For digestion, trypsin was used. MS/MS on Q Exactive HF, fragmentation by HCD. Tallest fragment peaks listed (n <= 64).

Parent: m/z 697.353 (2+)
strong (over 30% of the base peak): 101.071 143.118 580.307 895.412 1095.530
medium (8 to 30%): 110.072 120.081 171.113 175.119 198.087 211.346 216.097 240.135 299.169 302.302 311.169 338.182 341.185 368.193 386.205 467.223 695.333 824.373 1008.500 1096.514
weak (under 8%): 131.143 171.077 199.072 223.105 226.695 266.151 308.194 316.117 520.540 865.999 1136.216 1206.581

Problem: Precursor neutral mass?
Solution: Subtract 1.00728 from the m/z and multiply the result by 2: 1392.691 Da.

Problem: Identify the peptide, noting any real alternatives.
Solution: GLQSIAEDIYER, 99%

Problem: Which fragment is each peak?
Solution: 175.119 [y1]; 467.223 [y3]; 580.307 [y4]; 695.333 [y5]; 824.373 [y6]; 895.412 [y7]; 1008.500 [y8]; 1095.530 [y9]; 171.113 [b2]; 299.169 [b3]; 386.205 [b4]; 368.193 [b4-H2O]; 143.118 [a2]; 198.087 [int QS-H2O]; 216.097 [int QS]; 101.071 [immonium Q]